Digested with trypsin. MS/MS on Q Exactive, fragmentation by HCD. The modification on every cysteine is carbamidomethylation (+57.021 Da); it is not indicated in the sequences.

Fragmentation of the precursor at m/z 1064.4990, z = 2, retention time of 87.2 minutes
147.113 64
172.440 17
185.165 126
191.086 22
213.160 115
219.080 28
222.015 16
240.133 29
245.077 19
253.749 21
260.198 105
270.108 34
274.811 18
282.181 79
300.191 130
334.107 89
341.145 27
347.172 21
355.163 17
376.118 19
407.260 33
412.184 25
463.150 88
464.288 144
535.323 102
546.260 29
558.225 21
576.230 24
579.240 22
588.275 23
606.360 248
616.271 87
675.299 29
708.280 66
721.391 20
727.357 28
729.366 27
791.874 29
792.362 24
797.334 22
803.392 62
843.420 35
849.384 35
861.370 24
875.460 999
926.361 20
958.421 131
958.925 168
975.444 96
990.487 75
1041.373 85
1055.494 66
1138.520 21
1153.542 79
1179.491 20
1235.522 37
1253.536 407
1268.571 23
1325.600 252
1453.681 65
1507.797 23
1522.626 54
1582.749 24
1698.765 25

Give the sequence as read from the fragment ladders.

The precursor ion at m/z 1064.4990 carries charge 2+, so its neutral mass is 2126.983 Da.

We read the y series from the C-terminus, starting from water plus a proton (19.018):
y1 147.113: +128.095 = K
y2 260.198: +113.085 = L/I
y3 407.260: +147.062 = F
y4 464.288: +57.028 = G
y5 535.323: +71.035 = A
y6 606.360: +71.037 = A
y7 721.391: +115.031 = D
y9 875.460: +154.069 = maybe G + P; order not shown
y10 990.487: +115.027 = D
y11 1153.542: +163.055 = Y
y12 1268.571: +115.029 = D
y13 1325.600: +57.029 = G
y14 1453.681: +128.081 = K
The whole peptide (MH+) lies 674.31 above the last y ion, matching an unresolved gap

b series, N-terminal end first, starting from the mass of a proton (1.007):
b2 213.160: +212.153 = maybe L/I + V; order not shown
b3 300.191: +87.031 = S
b5 546.260: +246.069 = maybe D + M; order not shown
b6 675.299: +129.039 = E
b7 803.392: +128.093 = K
b9 975.444: +172.052 = maybe D + G; order not shown
b10 1138.520: +163.076 = Y
b11 1253.536: +115.016 = D
b? 1522.626: +269.090 = an unresolved gap

The steps fix {212.153}S{246.069}EKGDYD{154.069}DAAGFLK, where a mass stands for residues that they leave open. I and L are not distinguished.

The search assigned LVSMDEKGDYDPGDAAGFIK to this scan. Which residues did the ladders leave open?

212.153 = LV (calculated 212.152)
246.069 = MD (calculated 246.067)
154.069 = PG (calculated 154.074)
Peptide mass: 2126.983 Da (calculated).

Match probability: 99%
Annotation:
- y9, 875.460
- b11, 1253.536
- y13, 1325.600
- y6, 606.360
- y18^2 isotope, 958.925
- y4, 464.288
- y18^2, 958.421
- b3, 300.191
- a2, 185.165
- b2, 213.160
- y2, 260.198
- y5, 535.323
- b9, 975.444
- internal SMD, 334.107
- internal SMDE, 463.150
- b3-H2O, 282.181
- y11, 1153.542
- y10, 990.487
- precursor-H2O^2, 1055.494
- y14, 1453.681
- y1, 147.113
- b7, 803.392
- b14, 1522.626
- b11-H2O, 1235.522
- y16^2, 849.384
- internal DPG, 270.108
- y3, 407.260
- b6, 675.299
- y15^2, 791.874
- b5, 546.260
- internal SM, 219.080
- y14^2, 727.357
- internal PGDA, 341.145
- internal PGDAA, 412.184
- y15, 1582.749
- b17^2, 861.370
- y12, 1268.571
- b15^2, 797.334
- internal SM-CO, 191.086
- b10, 1138.520
- internal AAGF, 347.172
- y7, 721.391
- internal DE, 245.077
- internal MDE, 376.118